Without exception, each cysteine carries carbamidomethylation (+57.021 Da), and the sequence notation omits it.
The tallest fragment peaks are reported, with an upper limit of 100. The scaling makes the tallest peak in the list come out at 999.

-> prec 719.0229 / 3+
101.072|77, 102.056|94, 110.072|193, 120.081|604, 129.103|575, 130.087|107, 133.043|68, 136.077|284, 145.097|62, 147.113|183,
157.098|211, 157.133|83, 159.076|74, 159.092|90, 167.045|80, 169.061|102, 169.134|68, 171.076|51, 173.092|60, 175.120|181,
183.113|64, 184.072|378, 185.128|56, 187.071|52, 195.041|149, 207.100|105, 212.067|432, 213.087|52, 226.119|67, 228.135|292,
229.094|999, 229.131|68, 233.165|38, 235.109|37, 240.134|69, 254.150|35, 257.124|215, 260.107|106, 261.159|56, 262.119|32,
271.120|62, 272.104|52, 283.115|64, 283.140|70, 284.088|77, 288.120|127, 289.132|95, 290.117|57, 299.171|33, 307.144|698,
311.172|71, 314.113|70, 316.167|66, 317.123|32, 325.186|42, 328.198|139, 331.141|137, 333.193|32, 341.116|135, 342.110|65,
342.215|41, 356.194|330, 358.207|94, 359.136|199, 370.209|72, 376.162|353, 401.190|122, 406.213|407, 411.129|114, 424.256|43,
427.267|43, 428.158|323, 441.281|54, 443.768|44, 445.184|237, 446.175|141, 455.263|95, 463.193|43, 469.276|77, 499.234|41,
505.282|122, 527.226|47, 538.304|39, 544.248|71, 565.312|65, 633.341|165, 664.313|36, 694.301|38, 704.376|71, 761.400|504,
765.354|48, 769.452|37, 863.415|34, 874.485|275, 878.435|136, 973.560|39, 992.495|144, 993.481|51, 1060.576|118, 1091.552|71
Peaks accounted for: y1 = 175.120 | y5 = 664.313 | y6 = 765.354 | y7 = 878.435 | y8 = 992.495 | y9 = 1091.552 | b2 = 157.098 | b3 = 228.135 | a2 = 129.103 | Imm-E = 102.056 | Imm-H = 110.072 | Imm-C(cam) = 133.043
What it could be:
1) GVALEGVDGEHVNLTTEVCR: very likely, 90%
Modified residues: only the fixed ones
Formula: C89H147N27O33S
Calculated monoisotopic mass: 2154.0375 Da
Precursor mass error: +4.3 ppm
Bond coverage: 8 of 19
Observed mass: 2154.047 Da
Likely co-fragmented peptide: NNFSVIGAGAVVCK/2 at m/z 718.37, with y1 = 147.113 | b2 = 229.094 | y2 = 307.144 | b3 = 376.162 | y3 = 406.213 | b4 = 463.193 | y4 = 505.282 | y6 = 633.341 | y7 = 704.376 | y8 = 761.400 | y9 = 874.485

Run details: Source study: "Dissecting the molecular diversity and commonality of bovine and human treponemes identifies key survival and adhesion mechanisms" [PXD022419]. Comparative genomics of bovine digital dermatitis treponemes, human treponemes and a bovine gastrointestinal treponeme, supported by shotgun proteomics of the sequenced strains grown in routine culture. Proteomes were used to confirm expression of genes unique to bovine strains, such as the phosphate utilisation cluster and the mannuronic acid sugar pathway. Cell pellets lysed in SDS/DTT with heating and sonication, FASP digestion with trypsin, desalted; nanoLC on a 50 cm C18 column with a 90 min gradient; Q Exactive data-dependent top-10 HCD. The sample: material: cell pellet. The digestion used trypsin. MS instrument: Q Exactive.